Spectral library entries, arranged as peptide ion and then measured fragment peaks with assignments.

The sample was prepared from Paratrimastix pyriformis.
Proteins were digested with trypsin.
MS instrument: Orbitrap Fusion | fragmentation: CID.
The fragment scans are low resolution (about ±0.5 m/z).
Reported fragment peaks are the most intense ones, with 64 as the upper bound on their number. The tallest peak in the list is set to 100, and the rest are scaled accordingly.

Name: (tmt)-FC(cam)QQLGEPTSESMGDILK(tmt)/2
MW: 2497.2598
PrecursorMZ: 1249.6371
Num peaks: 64
376.18 8 y1
489.11 14
537.24 5 b2
602.39 30 y3
603.54 3 y3 M+1
637.37 4 a3
665.35 11 b3
682.37 7
717.42 3 y4
765.23 8
774.52 12 y5
793.36 35 b4
794.41 4 b4 M+1
878.40 4 a5
905.51 4 y6
906.58 39 b5
963.46 14 b6
992.62 26 y7
1064.61 14 a7
1066.13 3
1075.55 3 b7-NH3
1091.78 8
1092.54 93 b7
1093.67 36 b7 M+1
1121.95 5
1135.53 2
1172.60 6 b8-NH3
1190.57 3 y9-H2O
1204.59 3
1208.64 13 y9
1209.43 3
1218.87 4
1226.59 5
1227.98 2
1231.93 9
1240.69 6 precursor-H2O++
1273.79 2
1290.69 5 b9
1310.03 3
1377.80 3 b10
1388.88 6 y11-H2O
1406.09 6
1406.86 100 y11
1407.89 24 y11 M+1
1409.30 3
1506.77 14 b11
1507.60 5 b11 M+1
1517.89 3 y12-H2O
1535.77 7 y12
1574.91 4 y13-H2O
1592.83 32 y13
1593.78 15 b12
1594.78 3 b12 M+1
1705.92 12 y14
1706.83 6
1707.75 3
1724.76 3 b13
1781.72 4 b14
1816.99 4 y15-NH3
1834.03 2 y15
1897.01 30 b15
1898.05 11 b15 M+1
1898.95 2
1945.19 3
How sure: firm